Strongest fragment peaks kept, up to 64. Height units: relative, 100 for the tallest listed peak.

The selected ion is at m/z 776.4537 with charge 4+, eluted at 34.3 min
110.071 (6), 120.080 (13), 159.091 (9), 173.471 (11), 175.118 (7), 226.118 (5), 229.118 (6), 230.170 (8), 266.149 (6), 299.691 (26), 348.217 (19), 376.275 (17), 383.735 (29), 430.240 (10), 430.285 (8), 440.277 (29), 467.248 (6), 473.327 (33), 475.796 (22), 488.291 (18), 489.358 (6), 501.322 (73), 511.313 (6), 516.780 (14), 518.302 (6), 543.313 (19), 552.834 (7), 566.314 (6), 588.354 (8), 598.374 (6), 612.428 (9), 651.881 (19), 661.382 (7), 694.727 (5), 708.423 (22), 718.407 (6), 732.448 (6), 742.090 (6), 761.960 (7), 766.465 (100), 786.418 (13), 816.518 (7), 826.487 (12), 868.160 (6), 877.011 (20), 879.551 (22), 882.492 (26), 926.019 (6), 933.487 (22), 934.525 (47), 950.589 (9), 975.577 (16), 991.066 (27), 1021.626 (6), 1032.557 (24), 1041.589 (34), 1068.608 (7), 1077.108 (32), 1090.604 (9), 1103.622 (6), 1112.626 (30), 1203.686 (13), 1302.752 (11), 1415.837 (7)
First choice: (tmt)-SLAPPAIAATLDTVHLVLDTSK(tmt)PSAR
P(correct): 99%
Modified residues: a TMT 6/10/11-plex tag on the N-terminus and a TMT 6/10/11-plex tag on K22
Chemical formula: C133[13C]8H238N34[15N]2O41
Calculated mass: 3101.7854 Da
Precursor mass error: +0.1 ppm
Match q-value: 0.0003
Protein's organism: Chaetomium thermophilum
Precursor neutral mass: 3101.786 Da
Peak identities:
110.07  immonium H
175.12  y(1)
229.12  int LD
230.17  whole tag
266.15  int APP
430.24  y(4)
430.29  b(2)
473.33  a(3)
488.29  y(7)^2
501.32  b(3)
518.30  y(12)^3
598.37  b(4)
651.88  y(10)^2
694.73  y(17)^3
708.42  y(11)^2
718.41  y(18)^3
742.09  y(19)^3
766.47  b(6)
826.49  y(13)^2
868.16  y(23)^3
877.01  y(14)^2
879.55  b(7)
934.53  y(15)^2
950.59  b(8)
975.58  y(7)
991.07  y(16)^2
1021.63  b(9)
1041.59  y(17)^2
1077.11  y(18)^2
1090.60  y(8)
1103.62  y(19)-18^2
1112.63  y(19)^2
1203.69  y(9)
1302.75  y(10)
1415.84  y(11)

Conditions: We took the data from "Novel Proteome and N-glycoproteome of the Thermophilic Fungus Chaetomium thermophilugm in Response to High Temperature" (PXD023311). The sample was obtained from Thermochaetoides thermophila. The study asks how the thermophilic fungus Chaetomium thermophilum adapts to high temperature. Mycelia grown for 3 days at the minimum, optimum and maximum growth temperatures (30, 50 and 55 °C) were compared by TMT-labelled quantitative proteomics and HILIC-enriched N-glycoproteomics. Conditions of this sample: strain: CGMCC 3.17990; material: mycelium; medium: CCM medium; time: 3 days growth; temperature: 30, 50 and 55 °C mixed in one TMT set; fraction: 11. Digestion enzyme: trypsin. Instrument and fragmentation method: Q Exactive Plus, HCD.